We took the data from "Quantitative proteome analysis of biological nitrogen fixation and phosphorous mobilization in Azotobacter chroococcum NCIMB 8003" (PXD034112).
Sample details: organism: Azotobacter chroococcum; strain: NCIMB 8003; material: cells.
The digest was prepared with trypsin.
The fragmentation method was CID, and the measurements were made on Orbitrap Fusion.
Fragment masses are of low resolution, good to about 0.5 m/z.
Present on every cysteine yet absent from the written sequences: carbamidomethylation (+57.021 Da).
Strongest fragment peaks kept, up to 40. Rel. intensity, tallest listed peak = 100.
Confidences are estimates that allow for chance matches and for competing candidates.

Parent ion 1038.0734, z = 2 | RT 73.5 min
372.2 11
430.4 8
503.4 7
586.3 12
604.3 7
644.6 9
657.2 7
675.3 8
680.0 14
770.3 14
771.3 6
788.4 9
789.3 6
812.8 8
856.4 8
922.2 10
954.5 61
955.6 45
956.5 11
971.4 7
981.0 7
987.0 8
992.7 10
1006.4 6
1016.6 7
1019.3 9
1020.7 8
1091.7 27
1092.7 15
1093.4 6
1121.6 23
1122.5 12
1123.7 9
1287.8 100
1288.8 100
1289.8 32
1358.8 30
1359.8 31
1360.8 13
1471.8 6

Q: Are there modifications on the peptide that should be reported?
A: Negative.

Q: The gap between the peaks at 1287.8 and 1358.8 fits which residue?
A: A gap of 71.0 fits alanine (A), residue mass 71.0.

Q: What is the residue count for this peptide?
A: It has 19 residues.

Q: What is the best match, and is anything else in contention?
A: TMLEEIAPVHPAAWVALAR
Estimated confidence: 0.99
Also possible: none

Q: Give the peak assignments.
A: 430.4 = y4, 586.3 = b5-H2O, 604.3 = b5, 644.6 = y12(2+), 680.0 = y13(2+), 770.3 = b7-H2O, 771.3 = b7-H2O M+1, 788.4 = b7, 789.3 = b7 M+1, 922.2 = y17(2+), 954.5 = y9, 955.6 = y9 M+1, 1091.7 = y10, 1092.7 = y10 M+1, 1121.6 = b10, 1122.5 = b10 M+1, 1287.8 = y12, 1288.8 = y12 M+1, 1358.8 = y13, 1359.8 = y13 M+1, 1471.8 = y14

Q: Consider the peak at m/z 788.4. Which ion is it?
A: The m/z 788.4 peak is b7, meaning the first 7 residues (TMLEEIA), charge 1+.

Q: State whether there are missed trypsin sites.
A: The peptide contains none.

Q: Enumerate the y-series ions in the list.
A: y4, y9, y10, y12, y13, y14 and y17.

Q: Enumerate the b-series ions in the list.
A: b5, b7 and b10.